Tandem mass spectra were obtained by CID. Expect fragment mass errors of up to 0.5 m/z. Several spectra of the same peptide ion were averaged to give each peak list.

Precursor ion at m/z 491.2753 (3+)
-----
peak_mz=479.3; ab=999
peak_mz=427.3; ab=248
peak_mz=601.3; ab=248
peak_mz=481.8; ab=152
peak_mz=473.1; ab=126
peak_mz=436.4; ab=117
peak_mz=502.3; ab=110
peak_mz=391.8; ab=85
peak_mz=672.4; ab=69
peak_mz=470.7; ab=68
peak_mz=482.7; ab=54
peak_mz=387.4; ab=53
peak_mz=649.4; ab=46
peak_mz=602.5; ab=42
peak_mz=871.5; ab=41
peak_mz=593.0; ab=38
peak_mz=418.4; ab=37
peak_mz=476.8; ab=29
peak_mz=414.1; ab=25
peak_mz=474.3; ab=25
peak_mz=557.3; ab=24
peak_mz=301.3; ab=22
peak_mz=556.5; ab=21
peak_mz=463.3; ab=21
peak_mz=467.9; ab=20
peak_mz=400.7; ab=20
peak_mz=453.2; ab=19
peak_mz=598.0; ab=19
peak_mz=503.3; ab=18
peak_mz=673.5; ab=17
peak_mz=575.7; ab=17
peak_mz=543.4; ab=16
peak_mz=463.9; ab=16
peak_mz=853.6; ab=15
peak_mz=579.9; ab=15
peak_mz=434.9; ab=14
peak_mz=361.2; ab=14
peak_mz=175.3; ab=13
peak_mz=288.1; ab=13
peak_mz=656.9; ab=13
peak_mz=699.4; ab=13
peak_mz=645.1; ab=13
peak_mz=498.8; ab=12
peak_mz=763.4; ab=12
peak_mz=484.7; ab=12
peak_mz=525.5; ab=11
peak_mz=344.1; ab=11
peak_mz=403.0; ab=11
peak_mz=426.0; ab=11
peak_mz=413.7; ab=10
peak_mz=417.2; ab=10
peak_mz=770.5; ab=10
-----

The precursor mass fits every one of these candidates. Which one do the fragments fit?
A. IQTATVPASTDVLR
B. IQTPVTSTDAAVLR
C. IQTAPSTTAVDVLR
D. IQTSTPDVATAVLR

IQTAPSTTAVDVLR, option C. The number of matched b and y ions is 6 for A, 4 for B, 11 for C and 3 for D.

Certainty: near certain
Peak identities:
mz,ion
502.3,y4
601.3,y5
301.3,y5²⁺
672.4,y6
414.1,b4
871.5,b9
436.4,b9²⁺
593.0,b12²⁺
649.4,b13²⁺
473.1,y9-NH3²⁺
556.5,y11-H2O²⁺
391.8,b8-H2O²⁺
427.3,b9-H2O²⁺
476.8,b10-H2O²⁺
503.3,y4 iso1
673.5,y6 iso1